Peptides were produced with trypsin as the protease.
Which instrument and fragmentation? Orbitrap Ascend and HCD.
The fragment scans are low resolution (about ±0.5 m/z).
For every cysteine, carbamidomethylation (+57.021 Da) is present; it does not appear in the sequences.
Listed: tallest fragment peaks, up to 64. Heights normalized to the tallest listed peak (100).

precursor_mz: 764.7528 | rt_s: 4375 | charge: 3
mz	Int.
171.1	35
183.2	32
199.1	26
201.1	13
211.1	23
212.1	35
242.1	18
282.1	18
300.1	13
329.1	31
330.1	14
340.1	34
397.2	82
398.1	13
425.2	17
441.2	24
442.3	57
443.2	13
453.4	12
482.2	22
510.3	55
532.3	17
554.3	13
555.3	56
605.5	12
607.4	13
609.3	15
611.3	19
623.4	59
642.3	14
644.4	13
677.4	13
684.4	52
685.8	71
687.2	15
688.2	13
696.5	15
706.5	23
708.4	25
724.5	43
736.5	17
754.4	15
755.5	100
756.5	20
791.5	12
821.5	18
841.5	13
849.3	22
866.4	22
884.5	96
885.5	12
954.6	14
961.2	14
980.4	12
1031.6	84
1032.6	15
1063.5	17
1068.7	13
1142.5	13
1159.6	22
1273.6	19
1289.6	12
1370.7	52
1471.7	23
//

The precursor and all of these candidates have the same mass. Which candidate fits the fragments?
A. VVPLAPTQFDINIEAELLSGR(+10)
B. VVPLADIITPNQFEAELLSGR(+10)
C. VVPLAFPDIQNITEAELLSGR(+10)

B fits best. Matched b and y ions stand at 9 for A, 18 for B and 9 for C.

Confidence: 99%
Assignments: a2 171.1 | b2 199.1 | y2 242.1 | y3 329.1 | y4-NH3 425.2 | y4 442.3 | y4 13C 443.2 | b10^2 510.3 | y5 555.3 | y6 684.4 | y12^2 685.8 | b7 708.4 | y13^2 736.5 | y7 755.5 | y7 13C 756.5 | b8 821.5 | y15^2 849.3 | y8-H2O 866.4 | y8 884.5 | y8 13C 885.5 | y9 1031.6 | y9 13C 1032.6 | y10-NH3 1142.5 | y10 1159.6 | y11 1273.6 | y12 1370.7 | y13 1471.7